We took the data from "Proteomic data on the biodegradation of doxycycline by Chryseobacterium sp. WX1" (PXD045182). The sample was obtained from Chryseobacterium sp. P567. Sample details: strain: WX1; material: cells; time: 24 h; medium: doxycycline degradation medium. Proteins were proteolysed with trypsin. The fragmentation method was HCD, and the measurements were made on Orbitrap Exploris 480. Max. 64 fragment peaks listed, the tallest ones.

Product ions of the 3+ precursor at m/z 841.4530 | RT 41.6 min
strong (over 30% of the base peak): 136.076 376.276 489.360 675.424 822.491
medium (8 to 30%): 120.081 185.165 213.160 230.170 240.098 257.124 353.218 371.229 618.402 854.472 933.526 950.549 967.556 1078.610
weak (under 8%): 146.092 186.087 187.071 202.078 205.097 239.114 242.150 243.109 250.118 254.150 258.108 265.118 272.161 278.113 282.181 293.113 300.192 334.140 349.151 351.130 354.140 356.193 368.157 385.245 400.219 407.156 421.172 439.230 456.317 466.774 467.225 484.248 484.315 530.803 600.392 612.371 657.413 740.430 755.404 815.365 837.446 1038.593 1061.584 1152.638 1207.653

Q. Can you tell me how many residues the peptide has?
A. It contains 20 residues.

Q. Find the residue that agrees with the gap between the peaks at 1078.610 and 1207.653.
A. The separation is 129.043, consistent with glutamate (E) at residue mass 129.043.

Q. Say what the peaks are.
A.
* 120.081 = immonium F
* 136.076 = immonium Y
* 185.165 = a2
* 186.087 = AN internal
* 187.071 = GE internal
* 205.097 = FG internal
* 213.160 = b2
* 230.170 = tag ion
* 240.098 = EQ-H2O internal
* 242.150 = LQ internal
* 243.109 = QN internal
* 250.118 = NY-CO internal
* 254.150 = LSA-H2O internal
* 257.124 = QQ internal
* 258.108 = EQ internal
* 265.118 = YE-CO internal
* 272.161 = LSA internal
* 278.113 = NY internal
* 282.181 = b3-H2O
* 293.113 = YE internal
* 300.192 = b3
* 334.140 = FGE internal
* 349.151 = ANY internal
* 353.218 = b4-H2O
* 356.193 = QNI internal
* 371.229 = b4
* 376.276 = y1
* 385.245 = LSAL internal
* 400.219 = SALQ internal
* 407.156 = NYE internal
* 421.172 = YEQ internal
* 456.317 = a5
* 466.774 = y6-H2O^2
* 484.248 = LQQN internal
* 484.315 = b5
* 489.360 = y2
* 530.803 = y7-H2O^2
* 600.392 = y3-H2O
* 612.371 = b6
* 618.402 = y3
* 657.413 = y4-H2O
* 675.424 = y4
* 740.430 = b7
* 822.491 = y5
* 837.446 = b8-NH3
* 854.472 = b8
* 933.526 = y6-NH3
* 950.549 = y6
* 967.556 = b9
* 1038.593 = b10
* 1061.584 = y7-NH3
* 1078.610 = y7
* 1152.638 = b11
* 1207.653 = y8

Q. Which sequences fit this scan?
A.
#1 VLSALQQNIANYEQQFGEIK[TMT6plex] (0.99)